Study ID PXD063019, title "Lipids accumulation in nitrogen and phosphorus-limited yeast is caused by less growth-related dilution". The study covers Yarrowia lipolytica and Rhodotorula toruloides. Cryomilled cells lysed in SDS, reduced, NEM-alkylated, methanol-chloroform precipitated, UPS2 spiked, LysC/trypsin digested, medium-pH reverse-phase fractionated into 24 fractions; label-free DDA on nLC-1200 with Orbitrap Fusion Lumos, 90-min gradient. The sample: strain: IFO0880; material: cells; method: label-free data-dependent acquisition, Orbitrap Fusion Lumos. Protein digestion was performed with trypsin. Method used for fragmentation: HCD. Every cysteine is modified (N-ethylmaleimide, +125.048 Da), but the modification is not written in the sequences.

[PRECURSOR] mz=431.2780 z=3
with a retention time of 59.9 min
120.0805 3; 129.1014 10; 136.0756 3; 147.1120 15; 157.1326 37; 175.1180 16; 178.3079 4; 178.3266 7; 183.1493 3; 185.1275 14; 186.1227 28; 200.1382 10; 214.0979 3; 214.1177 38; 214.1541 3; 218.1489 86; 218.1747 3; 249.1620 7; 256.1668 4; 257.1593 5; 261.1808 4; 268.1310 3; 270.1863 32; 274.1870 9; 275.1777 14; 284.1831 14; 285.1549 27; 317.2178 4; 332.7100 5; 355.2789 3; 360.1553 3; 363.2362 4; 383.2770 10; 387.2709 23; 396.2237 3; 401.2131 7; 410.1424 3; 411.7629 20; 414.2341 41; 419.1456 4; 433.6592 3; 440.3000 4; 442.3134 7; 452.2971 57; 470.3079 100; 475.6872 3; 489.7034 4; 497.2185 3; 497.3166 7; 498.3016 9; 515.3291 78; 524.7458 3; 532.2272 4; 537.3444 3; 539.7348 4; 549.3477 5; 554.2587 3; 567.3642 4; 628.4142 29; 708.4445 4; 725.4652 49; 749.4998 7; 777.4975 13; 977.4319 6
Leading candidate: RILSPPIQLVR (confidence 99%)
Mods: none
Formula: C59H106N18O14
Theoretical neutral mass: 1290.8136 Da
Share of listed intensity explained: 52%
Backbone bonds with an ion: 8 of 10
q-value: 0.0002
Observed mass: 1290.812 Da
Peak labels: b4 (470.3079); y4 (515.3291); b4-H2O (452.2971); y6 (725.4652); y5 (628.4142); y3 (387.2709); y7++ (411.7629); y1 (175.1180); b5-H2O++ (275.1777); b5++ (284.1831); b7 (777.4975); b3 (383.2770); y2 (274.1870); y4-NH3 (498.3016); a7 (749.4998); y4-H2O (497.3166); a4 (442.3134); y2-NH3 (257.1593); b5-H2O (549.3477); b6++ (332.7100); y6++ (363.2362); y6-NH3 (708.4445); b5 (567.3642); a3 (355.2789)